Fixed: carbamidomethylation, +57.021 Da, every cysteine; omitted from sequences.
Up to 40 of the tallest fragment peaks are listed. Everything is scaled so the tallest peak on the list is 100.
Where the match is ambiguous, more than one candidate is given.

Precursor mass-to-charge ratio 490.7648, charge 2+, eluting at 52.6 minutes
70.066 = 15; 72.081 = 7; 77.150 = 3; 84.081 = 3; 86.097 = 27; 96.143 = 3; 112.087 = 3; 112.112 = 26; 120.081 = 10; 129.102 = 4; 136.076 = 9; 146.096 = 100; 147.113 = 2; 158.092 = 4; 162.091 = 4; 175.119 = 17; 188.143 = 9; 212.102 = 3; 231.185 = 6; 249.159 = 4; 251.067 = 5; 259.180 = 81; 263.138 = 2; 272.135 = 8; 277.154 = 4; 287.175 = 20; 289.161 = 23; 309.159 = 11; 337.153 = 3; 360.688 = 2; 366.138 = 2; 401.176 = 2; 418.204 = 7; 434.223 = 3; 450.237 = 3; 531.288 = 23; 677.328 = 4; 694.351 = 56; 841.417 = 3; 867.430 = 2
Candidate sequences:
* (+26.02)-IFYLENR: 0.80
Observed mass: 979.515 Da
Assignments:
86.097 immonium L/I
112.087 immonium R-NH3
112.112 a_1
120.081 immonium F
136.076 immonium Y
158.092 y_1-NH3
175.119 y_1
249.159 YL-CO internal
259.180 a_2
272.135 y_2-NH3
277.154 YL internal
287.175 b_2
289.161 y_2
401.176 y_3-NH3
418.204 y_3
450.237 b_3
531.288 y_4
677.328 y_5-NH3
694.351 y_5
841.417 y_6

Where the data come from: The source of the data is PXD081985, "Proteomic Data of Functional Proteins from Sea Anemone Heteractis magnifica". Sample conditions: organism: Heteractis magnifica; material: tentacle tissue. The protease used was trypsin. MS instrument: Q Exactive | fragmentation: HCD.